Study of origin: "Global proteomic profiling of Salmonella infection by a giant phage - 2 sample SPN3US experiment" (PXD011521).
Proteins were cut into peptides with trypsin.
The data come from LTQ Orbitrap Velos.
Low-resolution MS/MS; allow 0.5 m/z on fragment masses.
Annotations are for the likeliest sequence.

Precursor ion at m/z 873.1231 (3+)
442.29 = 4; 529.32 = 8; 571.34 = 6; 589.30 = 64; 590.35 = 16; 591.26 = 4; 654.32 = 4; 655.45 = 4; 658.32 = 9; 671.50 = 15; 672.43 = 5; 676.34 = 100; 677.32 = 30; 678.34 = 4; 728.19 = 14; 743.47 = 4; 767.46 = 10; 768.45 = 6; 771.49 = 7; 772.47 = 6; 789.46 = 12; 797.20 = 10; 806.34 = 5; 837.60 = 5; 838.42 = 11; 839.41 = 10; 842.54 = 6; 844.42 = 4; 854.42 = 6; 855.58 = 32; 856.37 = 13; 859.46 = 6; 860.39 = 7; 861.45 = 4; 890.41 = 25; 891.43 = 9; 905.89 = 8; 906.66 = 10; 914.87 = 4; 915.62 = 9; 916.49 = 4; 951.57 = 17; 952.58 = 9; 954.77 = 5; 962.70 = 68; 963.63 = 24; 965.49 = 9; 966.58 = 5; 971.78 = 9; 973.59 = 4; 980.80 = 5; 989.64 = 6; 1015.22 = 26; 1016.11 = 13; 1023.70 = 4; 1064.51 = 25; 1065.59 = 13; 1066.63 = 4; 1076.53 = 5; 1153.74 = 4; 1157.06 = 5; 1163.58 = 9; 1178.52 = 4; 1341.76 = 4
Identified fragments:
676.34 → y6+
962.70 → b18-H2O++
589.30 → y5+
855.58 → b16-H2O++
677.32 → y6+ isotope
1015.22 → b19++
890.41 → y8+ or y16++
1064.51 → b10+
951.57 → b9+
590.35 → y5+ isotope
671.50 → b12++
728.19 → b13++
1065.59 → b10+ isotope
789.46 → y7+
838.42 → b8+
767.46 → b7+
1163.58 → y11+
952.58 → b9+ isotope
971.78 → b18++
658.32 → y6-H2O+
571.34 → y5-H2O+
989.64 → y9+
1076.53 → y10+
654.32 → b6+
1341.76 → b12+
973.59 → y18-H2O++
1178.52 → b11+
Assignment: [+26.0157]-LGVENDIALLNYLSSVTLSPTDKE
Confidence: 0.80
Other contenders: other 0.20